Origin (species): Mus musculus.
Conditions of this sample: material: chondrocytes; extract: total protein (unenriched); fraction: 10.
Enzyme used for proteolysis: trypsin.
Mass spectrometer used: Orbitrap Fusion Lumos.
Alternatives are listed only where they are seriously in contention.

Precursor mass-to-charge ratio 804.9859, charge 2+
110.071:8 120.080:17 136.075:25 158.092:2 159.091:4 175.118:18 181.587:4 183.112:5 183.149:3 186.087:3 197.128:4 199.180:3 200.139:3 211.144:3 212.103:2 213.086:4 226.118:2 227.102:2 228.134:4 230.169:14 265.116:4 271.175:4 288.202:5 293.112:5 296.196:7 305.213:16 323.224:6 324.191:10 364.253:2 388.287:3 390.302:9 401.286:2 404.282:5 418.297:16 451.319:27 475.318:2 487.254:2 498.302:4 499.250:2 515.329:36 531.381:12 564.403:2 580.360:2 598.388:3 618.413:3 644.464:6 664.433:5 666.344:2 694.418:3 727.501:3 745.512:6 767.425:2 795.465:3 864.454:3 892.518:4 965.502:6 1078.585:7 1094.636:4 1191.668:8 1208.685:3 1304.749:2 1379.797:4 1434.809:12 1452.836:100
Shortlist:
1. (+304.21)-LLLTYADNILR [near certain]
Chemical formula: C68[13C]7H126N16[15N]2O20
Precursor error: +0.1 ppm
Intensity explained: 39%
Cleavages seen: 8 of 10
Species: Mus musculus
Precursor neutral mass: 1607.957 Da
Residues whose order the peaks leave open: Y5-D7
Identified fragments: 175.118 y1; 288.202 y2; 401.286 y3; 515.329 y4; 864.454 y7; 965.502 y8; 1078.585 y9; 1191.668 y10; 418.297 b1; 531.381 b2; 644.464 b3; 745.512 b4; 1094.636 b7; 1208.685 b8; 158.092 y1-NH3; 271.175 y2-NH3; 498.302 y4-NH3; 727.501 b4-H2O; 1304.749 b9-NH3; 390.302 a1; 136.075 immonium Y; 305.213 intact tag